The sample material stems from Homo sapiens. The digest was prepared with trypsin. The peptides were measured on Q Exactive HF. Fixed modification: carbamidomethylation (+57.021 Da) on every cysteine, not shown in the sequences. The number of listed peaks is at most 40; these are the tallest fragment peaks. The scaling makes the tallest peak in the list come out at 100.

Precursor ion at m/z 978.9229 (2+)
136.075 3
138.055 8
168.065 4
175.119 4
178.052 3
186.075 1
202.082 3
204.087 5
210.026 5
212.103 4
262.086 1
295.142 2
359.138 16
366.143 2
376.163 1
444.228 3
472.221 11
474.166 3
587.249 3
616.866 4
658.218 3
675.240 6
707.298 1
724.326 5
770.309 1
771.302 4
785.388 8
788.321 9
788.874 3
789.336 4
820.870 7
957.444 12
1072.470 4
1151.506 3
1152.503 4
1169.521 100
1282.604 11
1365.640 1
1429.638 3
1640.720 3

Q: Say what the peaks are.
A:
136.08 → imm Y
175.12 → y1
202.08 → b2
212.10 → int. PN
262.09 → int. NM[Oxidation]
359.14 → int. PNM[Oxidation]
472.22 → int. PNM[Oxidation]I
474.17 → int. DPNM[Oxidation]
658.22 → b6-NH3
675.24 → b6
724.33 → b7-CH4SO
770.31 → b7-H2O
771.30 → b7-NH3
785.39 → y6
788.32 → b7
788.87 → y14-CH4SO++
820.87 → y14++
957.44 → y8
1072.47 → y9
1151.51 → y10-H2O
1152.50 → y10-NH3
1169.52 → y10
1282.60 → y11
1365.64 → y12-CH4SO
1429.64 → y12
1640.72 → y14

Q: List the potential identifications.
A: NSDPNM[Oxidation]IPDGDFNSYVR
ID confidence: very high, 99%

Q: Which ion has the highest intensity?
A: That's y10 at m/z 1169.521, in other words the last 10 residues (PDGDFNSYVR), charge 1+.

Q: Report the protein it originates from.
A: Complement C4-A (C4A, P0C0L4), residues 963 to 979 (shared; other genes: 1).

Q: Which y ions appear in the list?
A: y1, y6, y8, y9, y10, y11, y12 and y14.

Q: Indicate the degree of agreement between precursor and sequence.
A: The calculated m/z comes out at 978.9233, for an error of -0.4 ppm.